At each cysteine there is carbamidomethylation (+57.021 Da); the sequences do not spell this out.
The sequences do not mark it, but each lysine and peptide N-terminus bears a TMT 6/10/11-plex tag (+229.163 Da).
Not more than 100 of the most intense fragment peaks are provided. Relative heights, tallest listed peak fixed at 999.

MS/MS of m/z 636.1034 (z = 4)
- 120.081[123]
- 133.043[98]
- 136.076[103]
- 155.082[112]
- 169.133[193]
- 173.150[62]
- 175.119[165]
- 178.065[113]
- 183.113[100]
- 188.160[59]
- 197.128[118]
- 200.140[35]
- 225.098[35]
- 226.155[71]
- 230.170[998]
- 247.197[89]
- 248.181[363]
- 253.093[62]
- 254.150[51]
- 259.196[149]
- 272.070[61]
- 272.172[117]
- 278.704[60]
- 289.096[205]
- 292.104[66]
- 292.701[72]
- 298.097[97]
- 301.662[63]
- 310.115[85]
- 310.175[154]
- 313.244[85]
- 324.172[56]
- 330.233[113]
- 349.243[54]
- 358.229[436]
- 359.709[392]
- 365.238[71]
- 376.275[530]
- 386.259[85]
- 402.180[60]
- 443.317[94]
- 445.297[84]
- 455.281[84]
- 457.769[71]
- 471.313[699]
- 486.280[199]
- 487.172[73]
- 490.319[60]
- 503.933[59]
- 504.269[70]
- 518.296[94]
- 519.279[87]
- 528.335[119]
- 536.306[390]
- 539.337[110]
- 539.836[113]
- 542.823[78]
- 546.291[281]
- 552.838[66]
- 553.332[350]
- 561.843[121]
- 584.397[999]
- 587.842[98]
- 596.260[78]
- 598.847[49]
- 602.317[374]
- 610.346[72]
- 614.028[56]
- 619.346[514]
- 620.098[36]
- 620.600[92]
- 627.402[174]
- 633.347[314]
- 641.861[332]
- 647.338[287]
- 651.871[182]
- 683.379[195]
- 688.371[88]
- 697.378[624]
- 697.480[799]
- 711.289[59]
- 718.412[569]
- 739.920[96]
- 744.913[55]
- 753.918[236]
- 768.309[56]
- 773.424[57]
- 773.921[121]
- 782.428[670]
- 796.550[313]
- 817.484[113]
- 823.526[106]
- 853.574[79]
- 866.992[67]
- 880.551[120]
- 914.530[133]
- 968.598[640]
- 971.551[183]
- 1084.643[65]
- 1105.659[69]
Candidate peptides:
  QLILVGDHCQLGPVVM(+15.99)CK (prob. 90%)
Modified residues: oxidation on M16 | Calculated mass: 2540.3683 Da | Explained intensity: 63% | Bond coverage: 14 of 17 | Protein: Regulator of nonsense transcripts 1 (UPF1, Q92900) | Neutral mass: 2540.384 Da
Peak assignments: 376.28 -> y1 +K, 536.31 -> y2 +C, 358.23 -> b1 +Q, 471.31 -> b2 +L, 584.40 -> b3 +I, 697.48 -> b4 +L, 796.55 -> b5 +V, 853.57 -> b6 +G, 968.60 -> b7 +D, 1105.66 -> b8 +H, 553.33 -> b8^2+, 633.35 -> b9^2+ +C, 697.38 -> b10^2+ +Q, 753.92 -> b11^2+ +L, 782.43 -> b12^2+ +G, 518.30 -> y2-18, 519.28 -> y2-17, 619.35 -> y3-64, 718.41 -> y4-64, 817.48 -> y5-64, 914.53 -> y6-64, 971.55 -> y7-64, 1084.64 -> y8-64, 688.37 -> b10-18^2+, 744.91 -> b11-18^2+, 773.42 -> b12-18^2+, 773.92 -> b12-17^2+, 330.23 -> a1, 443.32 -> a2, 620.10 -> precursor-64^4+, 155.08 -> int(GP), 169.13 -> int(PV-28), 197.13 -> int(PV), 225.10 -> int(DH-28), 253.09 -> int(DH), 254.15 -> int(GPV), 289.10 -> int(CQ), 298.10 -> int(HC), 310.12 -> int(GDH), 402.18 -> int(CQL), 133.04 -> immonium C(cam), 230.17 -> whole tag

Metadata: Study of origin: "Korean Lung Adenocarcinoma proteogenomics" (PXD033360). The sample comes from Homo sapiens. Recorded for this sample: material: lung tissue; clinical group: never-smoker lung adenocarcinoma without EGFR or ALK alteration; extract: tryptic peptides, high-pH reversed-phase fraction, global proteome; fraction: 20. Enzymatic digestion was performed using trypsin. Acquired on Q Exactive with HCD.